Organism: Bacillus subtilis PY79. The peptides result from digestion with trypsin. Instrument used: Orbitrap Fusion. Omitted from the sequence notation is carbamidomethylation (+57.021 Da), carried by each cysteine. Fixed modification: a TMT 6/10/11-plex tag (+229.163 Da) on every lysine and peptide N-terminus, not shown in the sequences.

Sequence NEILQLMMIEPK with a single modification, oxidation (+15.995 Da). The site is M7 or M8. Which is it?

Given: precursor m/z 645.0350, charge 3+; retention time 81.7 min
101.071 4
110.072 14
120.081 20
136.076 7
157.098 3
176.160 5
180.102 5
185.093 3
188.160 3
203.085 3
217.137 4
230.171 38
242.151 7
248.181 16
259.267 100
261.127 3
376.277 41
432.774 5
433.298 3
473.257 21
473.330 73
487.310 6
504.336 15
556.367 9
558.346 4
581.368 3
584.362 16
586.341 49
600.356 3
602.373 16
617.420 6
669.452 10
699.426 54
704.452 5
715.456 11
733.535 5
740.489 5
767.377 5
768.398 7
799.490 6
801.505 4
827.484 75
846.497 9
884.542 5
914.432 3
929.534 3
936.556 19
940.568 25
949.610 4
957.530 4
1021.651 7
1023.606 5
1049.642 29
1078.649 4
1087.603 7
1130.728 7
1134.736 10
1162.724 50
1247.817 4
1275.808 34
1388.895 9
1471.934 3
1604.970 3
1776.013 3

The ions y5 at 846.497 and b7 at 1087.603 fit M7 and not M8. The site is M7, and the peptide is written NEILQLM(+15.99)MIEPK.

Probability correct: 0.99
Peak assignments: 827.484 -> b5, 473.330 -> y2, 699.426 -> b4, 586.341 -> b3, 376.277 -> y1, 230.171 -> intact tag, 940.568 -> b6, 473.257 -> b2, 584.362 -> y3-H2O, 602.373 -> y3, 715.456 -> y4, 846.497 -> y5, 1087.603 -> b7, 242.151 -> int(LQ), 799.490 -> a5, 1023.606 -> b7-CH4SO, 101.071 -> immonium Q, 558.346 -> a3, 929.534 -> y6-CH4SO, 261.127 -> int(LM(+15.99))